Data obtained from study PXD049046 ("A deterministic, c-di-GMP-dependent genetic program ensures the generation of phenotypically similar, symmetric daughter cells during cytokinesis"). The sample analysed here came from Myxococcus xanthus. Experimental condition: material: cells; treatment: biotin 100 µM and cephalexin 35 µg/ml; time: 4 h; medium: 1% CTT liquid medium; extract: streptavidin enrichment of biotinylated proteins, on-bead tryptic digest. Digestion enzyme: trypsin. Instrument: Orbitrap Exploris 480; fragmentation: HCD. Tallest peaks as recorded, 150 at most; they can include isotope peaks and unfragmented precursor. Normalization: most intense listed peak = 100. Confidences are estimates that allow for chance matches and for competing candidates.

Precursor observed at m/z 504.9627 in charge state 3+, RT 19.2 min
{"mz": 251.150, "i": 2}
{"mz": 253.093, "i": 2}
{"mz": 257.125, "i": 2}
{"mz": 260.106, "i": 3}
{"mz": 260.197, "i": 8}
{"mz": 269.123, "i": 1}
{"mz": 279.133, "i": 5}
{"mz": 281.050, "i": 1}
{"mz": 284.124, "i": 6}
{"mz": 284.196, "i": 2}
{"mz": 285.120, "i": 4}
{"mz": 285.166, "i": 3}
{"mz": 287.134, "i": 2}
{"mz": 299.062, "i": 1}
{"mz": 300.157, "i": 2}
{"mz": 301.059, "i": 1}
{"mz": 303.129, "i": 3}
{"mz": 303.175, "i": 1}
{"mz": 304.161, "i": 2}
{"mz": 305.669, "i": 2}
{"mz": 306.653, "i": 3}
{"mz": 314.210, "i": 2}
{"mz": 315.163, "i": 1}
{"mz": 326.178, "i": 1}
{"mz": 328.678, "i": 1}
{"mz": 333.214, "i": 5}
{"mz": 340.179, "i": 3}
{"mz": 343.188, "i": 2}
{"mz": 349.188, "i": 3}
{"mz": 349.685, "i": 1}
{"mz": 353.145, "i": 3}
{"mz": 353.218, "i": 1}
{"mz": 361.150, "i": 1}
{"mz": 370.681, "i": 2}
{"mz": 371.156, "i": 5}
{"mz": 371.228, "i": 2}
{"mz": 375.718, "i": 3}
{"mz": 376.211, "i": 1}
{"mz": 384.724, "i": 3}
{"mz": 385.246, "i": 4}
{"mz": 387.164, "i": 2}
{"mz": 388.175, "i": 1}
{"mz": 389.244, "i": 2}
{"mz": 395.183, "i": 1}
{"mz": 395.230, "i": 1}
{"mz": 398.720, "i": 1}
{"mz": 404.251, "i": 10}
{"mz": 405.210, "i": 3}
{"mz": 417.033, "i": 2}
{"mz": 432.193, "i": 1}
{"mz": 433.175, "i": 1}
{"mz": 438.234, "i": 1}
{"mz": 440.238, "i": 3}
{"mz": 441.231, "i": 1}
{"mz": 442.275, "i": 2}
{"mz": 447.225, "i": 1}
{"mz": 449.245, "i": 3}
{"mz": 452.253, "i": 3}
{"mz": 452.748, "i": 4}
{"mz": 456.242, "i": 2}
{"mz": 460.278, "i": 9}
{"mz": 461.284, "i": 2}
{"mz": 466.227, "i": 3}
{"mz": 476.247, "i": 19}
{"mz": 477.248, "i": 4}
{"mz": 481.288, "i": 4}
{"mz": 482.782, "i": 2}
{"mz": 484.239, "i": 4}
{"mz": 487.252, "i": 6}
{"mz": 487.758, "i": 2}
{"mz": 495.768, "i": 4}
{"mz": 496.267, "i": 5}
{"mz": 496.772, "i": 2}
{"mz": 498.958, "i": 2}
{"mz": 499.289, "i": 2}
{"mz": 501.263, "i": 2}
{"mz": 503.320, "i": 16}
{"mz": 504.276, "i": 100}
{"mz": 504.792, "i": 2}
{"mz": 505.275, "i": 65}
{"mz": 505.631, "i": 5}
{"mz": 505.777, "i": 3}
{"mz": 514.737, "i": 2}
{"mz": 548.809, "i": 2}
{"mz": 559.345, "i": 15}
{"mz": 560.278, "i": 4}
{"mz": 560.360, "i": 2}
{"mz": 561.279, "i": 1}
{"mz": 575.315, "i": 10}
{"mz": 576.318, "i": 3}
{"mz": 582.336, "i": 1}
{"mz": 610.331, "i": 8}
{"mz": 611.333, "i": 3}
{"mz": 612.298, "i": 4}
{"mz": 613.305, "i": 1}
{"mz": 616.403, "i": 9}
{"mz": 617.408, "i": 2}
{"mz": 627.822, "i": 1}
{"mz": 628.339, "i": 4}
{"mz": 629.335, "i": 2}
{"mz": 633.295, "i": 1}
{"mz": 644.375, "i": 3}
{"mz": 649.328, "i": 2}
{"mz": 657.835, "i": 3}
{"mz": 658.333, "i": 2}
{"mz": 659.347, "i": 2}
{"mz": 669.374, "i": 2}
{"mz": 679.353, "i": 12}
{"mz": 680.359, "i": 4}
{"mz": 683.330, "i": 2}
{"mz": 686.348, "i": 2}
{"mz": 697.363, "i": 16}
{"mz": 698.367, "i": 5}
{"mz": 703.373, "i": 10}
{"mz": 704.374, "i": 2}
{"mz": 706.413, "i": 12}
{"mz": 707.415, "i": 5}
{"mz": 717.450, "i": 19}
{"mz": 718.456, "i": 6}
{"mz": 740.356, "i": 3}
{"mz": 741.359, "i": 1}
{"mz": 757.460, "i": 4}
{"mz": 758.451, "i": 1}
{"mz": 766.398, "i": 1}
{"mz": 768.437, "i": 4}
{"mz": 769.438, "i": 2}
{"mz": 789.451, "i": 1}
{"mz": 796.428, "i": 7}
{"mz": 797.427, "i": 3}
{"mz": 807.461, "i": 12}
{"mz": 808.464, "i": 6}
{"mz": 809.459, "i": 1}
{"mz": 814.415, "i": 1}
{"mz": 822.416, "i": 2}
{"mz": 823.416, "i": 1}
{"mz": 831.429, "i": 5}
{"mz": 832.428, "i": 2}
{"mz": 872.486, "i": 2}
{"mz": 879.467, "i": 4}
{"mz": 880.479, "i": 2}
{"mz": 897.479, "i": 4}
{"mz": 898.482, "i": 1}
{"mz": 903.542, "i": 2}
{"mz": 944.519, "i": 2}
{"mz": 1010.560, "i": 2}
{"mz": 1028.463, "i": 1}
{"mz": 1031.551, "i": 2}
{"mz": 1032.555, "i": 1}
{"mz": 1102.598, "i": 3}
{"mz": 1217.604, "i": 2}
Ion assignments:
- y3 +VSK, 333.214
- y4 +A, 404.251
- y5 +V, 503.320
- y6 +L, 616.403
- y7 +T, 717.450
- y9 +SV, 903.542
- b3 +AGR, 285.166
- b5 +PV, 481.288
- b6 +E, 610.331
- b6++, 305.669
- b7 +S, 697.363
- b7++, 349.188
- b8 +V, 796.428
- b8++, 398.720
- b9 +T, 897.479
- b9++, 449.245
- b10 +L, 1010.560
- b7-H2O, 679.353
- b7-H2O++, 340.179
- b9-H2O, 879.467
- b9-H2O++, 440.238
- a6, 582.336
- a8, 768.437
- precursor-H2O+++, 498.958
- internal LVA, 284.196
- internal VTL, 314.210
- internal TLVA, 385.246
- precursor-H2O+++ isotope, 499.289
- b6 isotope, 611.333
- y6 isotope, 617.408
- b7-H2O isotope, 680.359
- b7 isotope, 698.367
- y7 isotope, 718.456
- a8 isotope, 769.438
- b8 isotope, 797.427
- b9 isotope, 898.482
Best hit: AGRPVESVTLVAVSK
Probability: 99%
Chemical formula: C66H117N19O21
Precursor error: -0.6 ppm
Share of listed intensity explained: 26%
Cleavages seen: 9 of 14
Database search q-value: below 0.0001
Measured neutral mass: 1511.866 Da
Residues the ladder does not order: A1-R3, P4-V5, V13-K15
Another precursor seems to contribute: VVPDASLQQVATER/3 at m/z 504.94, with y2 304.161, y3 405.210, y4 476.247, y5 575.315, y6 703.373, y7 831.429, y8 944.519, y9 1031.551, y11 1217.604